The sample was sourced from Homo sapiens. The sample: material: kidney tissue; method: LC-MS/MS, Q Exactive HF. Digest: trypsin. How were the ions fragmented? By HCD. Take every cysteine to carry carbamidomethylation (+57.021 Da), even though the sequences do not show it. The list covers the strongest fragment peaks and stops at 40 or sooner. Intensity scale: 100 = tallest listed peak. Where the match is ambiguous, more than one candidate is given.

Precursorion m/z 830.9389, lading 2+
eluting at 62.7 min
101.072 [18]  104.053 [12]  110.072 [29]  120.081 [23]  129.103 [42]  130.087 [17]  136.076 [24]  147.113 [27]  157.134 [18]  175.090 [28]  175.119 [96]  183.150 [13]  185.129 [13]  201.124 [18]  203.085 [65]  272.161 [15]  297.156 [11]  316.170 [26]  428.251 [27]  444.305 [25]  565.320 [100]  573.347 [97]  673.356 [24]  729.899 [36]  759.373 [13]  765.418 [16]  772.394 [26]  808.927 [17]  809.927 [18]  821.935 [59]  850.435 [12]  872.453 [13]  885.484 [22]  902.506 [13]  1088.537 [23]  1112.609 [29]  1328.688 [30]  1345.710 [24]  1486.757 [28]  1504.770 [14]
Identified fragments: 104.053 Imm-M | 157.134 internal AI-CO | 175.090 a2 | 175.119 y1 | 185.129 internal AI | 201.124 internal IS | 203.085 b2 | 272.161 internal AIS | 316.170 b3 | 444.305 y3 | 565.320 y10++ | 573.347 y4 | 673.356 y12++ | 729.899 y13++ | 759.373 b8 | 765.418 y14++ | 772.394 y6-NH3 | 821.935 parent-H2O++ | 872.453 b9 | 885.484 y7-NH3 | 902.506 y7 | 1088.537 b11 | 1112.609 y10-NH3 | 1328.688 y12-NH3 | 1345.710 y12 | 1486.757 b14
Best candidate: MAISEGGLLTDEIRR [99%]
Mass error: +1.1 ppm
Bond coverage: 9 of 14
Source protein: TBC1 domain family member 20 (TBC1D20, Q96BZ9)
Location: 53-67
Protein's organism: Homo sapiens
Observed mass: 1659.863 Da
Stretches of unproven order: S4-E5, G6-L8, T10-D11, I13-R14